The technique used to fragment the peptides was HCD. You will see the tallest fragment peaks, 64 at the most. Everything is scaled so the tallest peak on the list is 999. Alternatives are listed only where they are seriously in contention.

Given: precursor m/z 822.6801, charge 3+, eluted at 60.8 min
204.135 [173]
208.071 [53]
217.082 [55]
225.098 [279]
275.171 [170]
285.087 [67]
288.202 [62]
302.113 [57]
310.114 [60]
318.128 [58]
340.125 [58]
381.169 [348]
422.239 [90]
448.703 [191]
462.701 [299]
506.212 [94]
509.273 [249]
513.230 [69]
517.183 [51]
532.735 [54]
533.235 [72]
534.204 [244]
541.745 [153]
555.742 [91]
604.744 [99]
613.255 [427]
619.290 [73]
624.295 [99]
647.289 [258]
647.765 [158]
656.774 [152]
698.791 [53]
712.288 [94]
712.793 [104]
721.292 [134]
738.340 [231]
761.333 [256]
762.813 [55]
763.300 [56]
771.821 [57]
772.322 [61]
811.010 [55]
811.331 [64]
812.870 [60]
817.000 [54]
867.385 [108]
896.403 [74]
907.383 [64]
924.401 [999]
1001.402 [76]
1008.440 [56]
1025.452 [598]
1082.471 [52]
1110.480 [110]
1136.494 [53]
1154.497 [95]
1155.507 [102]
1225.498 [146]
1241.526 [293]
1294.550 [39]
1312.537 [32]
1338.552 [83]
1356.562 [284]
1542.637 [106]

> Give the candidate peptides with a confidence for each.
SHDGHINYWDSETGENDSFAGK (99%)

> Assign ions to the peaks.
  204.135 y2
  217.082 int. SE
  225.098 b2
  275.171 y3
  302.113 int. WD
  310.114 int. HDG
  318.128 int. SET
  340.125 b3
  381.169 b7²⁺
  422.239 y4
  462.701 b8²⁺
  506.212 a5
  509.273 y5
  513.230 y10²⁺
  534.204 b5
  555.742 b9²⁺
  604.744 b10-NH3²⁺
  613.255 b10²⁺
  619.290 a6
  624.295 y6
  647.289 b6
  647.765 b11-H2O²⁺
  656.774 b11²⁺
  712.288 b12-H2O²⁺
  712.793 b12-H2O²⁺ M+1
  721.292 b12²⁺
  738.340 y7
  761.333 b7
  762.813 b13-H2O²⁺
  763.300 b13-NH3²⁺
  771.821 b13²⁺
  772.322 b13²⁺ M+1
  817.000 precursor-NH3³⁺
  867.385 y8
  896.403 a8
  924.401 b8
  1025.452 y10
  1110.480 b9
  1136.494 y11-H2O
  1154.497 y11
  1155.507 y11 M+1
  1225.498 b10
  1241.526 y12
  1312.537 b11
  1338.552 y13-H2O
  1356.562 y13
  1542.637 b13

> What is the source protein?
WD repeat-containing protein 1 (WDR1, O75083), residues 341 to 362.

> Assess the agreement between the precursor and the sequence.
Against the calculated m/z of 822.6791, the error is +1.2 ppm.